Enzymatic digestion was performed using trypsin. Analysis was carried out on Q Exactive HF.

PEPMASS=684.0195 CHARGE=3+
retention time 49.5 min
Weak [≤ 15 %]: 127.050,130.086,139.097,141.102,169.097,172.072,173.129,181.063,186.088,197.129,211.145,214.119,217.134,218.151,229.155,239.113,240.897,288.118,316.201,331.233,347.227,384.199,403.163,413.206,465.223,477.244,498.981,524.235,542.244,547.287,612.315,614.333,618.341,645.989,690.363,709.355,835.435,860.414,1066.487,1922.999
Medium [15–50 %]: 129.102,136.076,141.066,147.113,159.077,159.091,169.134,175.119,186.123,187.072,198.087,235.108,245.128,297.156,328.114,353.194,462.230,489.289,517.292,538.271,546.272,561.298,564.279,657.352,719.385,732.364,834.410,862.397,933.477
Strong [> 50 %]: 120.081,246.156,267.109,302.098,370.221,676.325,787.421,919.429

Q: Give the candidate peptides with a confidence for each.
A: HEPLSPAQSAVVDTATDLAK 99%

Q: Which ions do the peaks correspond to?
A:
y1+: 147.113
y2+: 218.151
y3+: 331.233
y6+: 618.341
y7+: 719.385
y8+: 834.410
y9+: 933.477
y16++: 787.421
b2+: 267.109
b4+: 477.244
b5+: 564.279
b7+: 732.364
b8+: 860.414
y1-H2O+: 129.102
y1-NH3+: 130.086
y17-NH3++: 835.435
b5-H2O+: 546.272
b9-H2O++: 465.223
a2+: 239.113
int(DTA): 288.118
int(PAQ): 297.156

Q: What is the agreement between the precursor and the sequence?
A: Theoretical m/z 684.0199; mass error -0.6 ppm.

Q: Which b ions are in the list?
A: b2, b4, b5, b7 and b8.

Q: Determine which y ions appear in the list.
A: y1, y2, y3, y6, y7, y8, y9 and y16.